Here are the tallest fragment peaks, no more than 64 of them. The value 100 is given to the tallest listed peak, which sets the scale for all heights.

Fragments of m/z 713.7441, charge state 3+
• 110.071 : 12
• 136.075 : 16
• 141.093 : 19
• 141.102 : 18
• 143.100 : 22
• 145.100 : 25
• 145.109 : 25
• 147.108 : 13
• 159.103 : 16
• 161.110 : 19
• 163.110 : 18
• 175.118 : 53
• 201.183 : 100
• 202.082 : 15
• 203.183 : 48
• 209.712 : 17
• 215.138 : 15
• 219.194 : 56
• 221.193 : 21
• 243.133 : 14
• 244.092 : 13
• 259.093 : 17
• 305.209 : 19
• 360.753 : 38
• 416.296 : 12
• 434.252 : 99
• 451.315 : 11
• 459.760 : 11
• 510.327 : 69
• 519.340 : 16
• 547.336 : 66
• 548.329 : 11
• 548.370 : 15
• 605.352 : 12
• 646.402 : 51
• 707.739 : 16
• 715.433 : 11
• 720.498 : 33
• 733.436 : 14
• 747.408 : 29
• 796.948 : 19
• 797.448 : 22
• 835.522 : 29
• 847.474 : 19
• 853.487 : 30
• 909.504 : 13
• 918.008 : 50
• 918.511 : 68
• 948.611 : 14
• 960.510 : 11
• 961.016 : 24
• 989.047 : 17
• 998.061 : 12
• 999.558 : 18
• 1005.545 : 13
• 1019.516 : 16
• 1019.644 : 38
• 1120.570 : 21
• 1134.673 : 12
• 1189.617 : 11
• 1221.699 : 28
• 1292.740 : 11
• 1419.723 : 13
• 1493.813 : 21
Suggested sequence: (+304.21)-ELVSNASDALDK(+304.21)LR
Confidence: secure
Close rivals: none in contention
Modified residues: an iTRAQ 8-plex tag on the N-terminus and an iTRAQ 8-plex tag on K12 | Chemical formula: C78[13C]14H159N25[15N]2O30 | Theoretical neutral mass: 2138.2157 Da | Mass error: -2.4 ppm | Explained intensity: 58% | Stretches of unproven order: K12-L13
Peaks accounted for:
• 110.071 : 12 <?>
• 136.075 : 16 <?>
• 141.093 : 19 <?>
• 141.102 : 18 <?>
• 143.100 : 22 <?>
• 145.100 : 25 <?>
• 145.109 : 25 <?>
• 147.108 : 13 <?>
• 159.103 : 16 <?>
• 161.110 : 19 <?>
• 163.110 : 18 <?>
• 175.118 : 53 <y_1>
• 201.183 : 100 <?>
• 202.082 : 15 <SN internal>
• 203.183 : 48 <?>
• 209.712 : 17 <?>
• 215.138 : 15 <?>
• 219.194 : 56 <?>
• 221.193 : 21 <?>
• 243.133 : 14 <?>
• 244.092 : 13 <?>
• 259.093 : 17 <?>
• 305.209 : 19 <tag ion>
• 360.753 : 38 <y_3++>
• 416.296 : 12 <?>
• 434.252 : 99 <b_1>
• 451.315 : 11 <?>
• 459.760 : 11 <?>
• 510.327 : 69 <y_6++>
• 519.340 : 16 <a_2>
• 547.336 : 66 <b_2>
• 548.329 : 11 <DK(+304.21) internal>
• 548.370 : 15 <?>
• 605.352 : 12 <?>
• 646.402 : 51 <b_3>
• 707.739 : 16 <precursor-H2O+++>
• 715.433 : 11 <b_4-H2O>
• 720.498 : 33 <y_3>
• 733.436 : 14 <b_4>
• 747.408 : 29 <y_11++>
• 796.948 : 19 <y_12++>
• 797.448 : 22 <y_12++ iso1>
• 835.522 : 29 <y_4>
• 847.474 : 19 <b_5>
• 853.487 : 30 <y_13++>
• 909.504 : 13 <?>
• 918.008 : 50 <b_12-NH3++>
• 918.511 : 68 <b_6>
• 948.611 : 14 <y_5>
• 960.510 : 11 <?>
• 961.016 : 24 <?>
• 989.047 : 17 <?>
• 998.061 : 12 <?>
• 999.558 : 18 <?>
• 1005.545 : 13 <b_7>
• 1019.516 : 16 <?>
• 1019.644 : 38 <y_6>
• 1120.570 : 21 <b_8>
• 1134.673 : 12 <y_7>
• 1189.617 : 11 <?>
• 1221.699 : 28 <y_8>
• 1292.740 : 11 <y_9>
• 1419.723 : 13 <b_11>
• 1493.813 : 21 <y_11>

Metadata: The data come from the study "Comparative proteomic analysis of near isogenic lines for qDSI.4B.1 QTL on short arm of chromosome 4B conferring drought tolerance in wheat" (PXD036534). Material from Triticum aestivum was analysed. The sample: strain: near-isogenic line pair qDSI.4B.1-8; material: flag leaf; time: 7 days after anthesis; fraction: 8. Proteolysis: trypsin. Mass spectrometer used: Q Exactive HF.